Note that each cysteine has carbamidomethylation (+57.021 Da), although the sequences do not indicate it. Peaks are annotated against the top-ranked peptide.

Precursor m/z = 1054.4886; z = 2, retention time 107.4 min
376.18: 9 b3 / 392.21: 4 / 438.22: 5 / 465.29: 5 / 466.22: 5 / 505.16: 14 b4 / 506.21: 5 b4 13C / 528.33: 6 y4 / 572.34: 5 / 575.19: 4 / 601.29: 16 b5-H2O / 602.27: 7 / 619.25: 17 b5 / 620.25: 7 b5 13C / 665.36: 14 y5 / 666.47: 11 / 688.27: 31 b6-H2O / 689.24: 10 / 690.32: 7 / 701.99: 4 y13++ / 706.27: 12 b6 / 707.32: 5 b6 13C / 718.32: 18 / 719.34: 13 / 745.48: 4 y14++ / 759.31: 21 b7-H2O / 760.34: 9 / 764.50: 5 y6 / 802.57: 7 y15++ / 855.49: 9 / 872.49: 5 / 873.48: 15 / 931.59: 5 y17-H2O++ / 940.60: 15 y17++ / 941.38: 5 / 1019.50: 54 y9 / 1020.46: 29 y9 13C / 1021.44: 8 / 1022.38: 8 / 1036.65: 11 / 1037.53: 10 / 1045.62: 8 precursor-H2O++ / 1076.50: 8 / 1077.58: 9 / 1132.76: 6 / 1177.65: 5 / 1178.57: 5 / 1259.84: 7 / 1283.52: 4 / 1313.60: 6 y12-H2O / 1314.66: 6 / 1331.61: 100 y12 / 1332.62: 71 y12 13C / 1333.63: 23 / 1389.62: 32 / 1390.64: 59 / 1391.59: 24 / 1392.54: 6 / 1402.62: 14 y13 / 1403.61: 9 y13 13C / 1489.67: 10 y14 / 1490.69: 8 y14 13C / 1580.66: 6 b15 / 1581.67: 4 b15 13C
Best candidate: [Acetyl]-ADFENSAPSQPSAVHSFFK
Estimated probability: 0.99
Other candidates: none
Mods: acetylation on the N-terminus
Formula: C95H134N24O31
Theoretical neutral mass: 2106.9647 Da
Mass error: -1.0 ppm
Explained intensity: 59%
Bonds covered: 10 of 18
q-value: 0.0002

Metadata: This one is from Magallana gigas. Experimental condition: material: gill mitochondria; extract: phosphoprotein-enriched mitochondrial proteins. Proteins were digested with trypsin. Fragmentation technique: CID. Fragment tolerance: 0.5 m/z.